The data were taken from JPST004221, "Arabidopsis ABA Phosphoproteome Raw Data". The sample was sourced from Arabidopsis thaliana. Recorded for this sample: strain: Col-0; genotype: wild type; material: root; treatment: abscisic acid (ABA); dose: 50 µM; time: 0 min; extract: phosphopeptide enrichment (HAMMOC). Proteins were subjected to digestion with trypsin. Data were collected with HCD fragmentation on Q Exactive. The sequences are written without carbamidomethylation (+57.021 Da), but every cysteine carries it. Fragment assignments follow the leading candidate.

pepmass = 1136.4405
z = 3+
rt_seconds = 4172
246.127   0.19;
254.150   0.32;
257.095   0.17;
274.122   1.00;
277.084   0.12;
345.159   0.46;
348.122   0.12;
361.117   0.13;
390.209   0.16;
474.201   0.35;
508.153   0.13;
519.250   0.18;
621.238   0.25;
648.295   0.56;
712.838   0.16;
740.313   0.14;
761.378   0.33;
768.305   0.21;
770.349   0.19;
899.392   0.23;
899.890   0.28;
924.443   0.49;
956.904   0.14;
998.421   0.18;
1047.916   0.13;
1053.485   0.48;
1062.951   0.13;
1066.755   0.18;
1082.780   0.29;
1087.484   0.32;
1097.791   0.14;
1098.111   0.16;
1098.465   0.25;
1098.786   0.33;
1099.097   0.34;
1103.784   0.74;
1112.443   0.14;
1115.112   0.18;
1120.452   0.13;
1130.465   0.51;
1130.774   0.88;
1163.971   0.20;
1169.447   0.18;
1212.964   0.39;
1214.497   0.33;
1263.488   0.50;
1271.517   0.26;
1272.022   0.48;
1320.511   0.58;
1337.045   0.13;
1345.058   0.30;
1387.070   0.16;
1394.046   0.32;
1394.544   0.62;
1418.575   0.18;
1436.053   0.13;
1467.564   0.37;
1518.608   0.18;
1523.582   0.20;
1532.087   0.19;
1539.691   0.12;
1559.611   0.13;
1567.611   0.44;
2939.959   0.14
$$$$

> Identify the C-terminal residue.
Arginine, i.e. R.

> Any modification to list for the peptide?
Yes, it bears oxidation on M5 and phosphorylation on T12.

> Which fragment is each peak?
m/z 390.209: y3
m/z 519.250: y4
m/z 648.295: y5
m/z 761.378: y6
m/z 924.443: y7
m/z 1053.485: y8
m/z 712.838: y11^2
m/z 1539.691: y12
m/z 770.349: y12^2
m/z 899.392: y14^2
m/z 956.904: y15^2
m/z 1169.447: y18^2
m/z 1212.964: y19^2
m/z 1263.488: y20^2
m/z 1320.511: y21^2
m/z 1394.046: y22^2
m/z 1467.564: y23^2
m/z 1532.087: y24^2
m/z 1567.611: y25^2
m/z 274.122: b2
m/z 345.159: b3
m/z 474.201: b4
m/z 621.238: b5
m/z 768.305: b6
m/z 998.421: y16-98^2
m/z 1062.951: y17-98^2
m/z 1120.452: y18-98^2
m/z 1163.971: y19-98^2
m/z 1214.497: y20-98^2
m/z 1271.517: y21-98^2
m/z 1345.058: y22-98^2
m/z 1418.575: y23-98^2
m/z 1523.582: y24-17^2
m/z 1518.608: y25-98^2
m/z 246.127: a2
m/z 740.313: a6
m/z 1103.784: prec-98^3
m/z 1115.112: prec-64^3
m/z 1130.774: prec-17^3
m/z 277.084: EM[Oxidation] internal
m/z 348.122: AEM[Oxidation] internal
m/z 361.117: CAE internal
m/z 508.153: CAEM[Oxidation] internal
m/z 899.890: y14^2 M+1
m/z 1272.022: y21-98^2 M+1
m/z 1394.544: y22^2 M+1

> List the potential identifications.
LCAEM[Oxidation]FNTSDET[Phospho]DEEDENKEYIEETNR (0.99)

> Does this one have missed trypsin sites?
1 in total, after K19.

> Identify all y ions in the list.
y3, y4, y5, y6, y7, y8, y11, y12, y14, y15, y18, y19, y20, y21, y22, y23, y24 and y25.

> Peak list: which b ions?
b2, b3, b4, b5 and b6.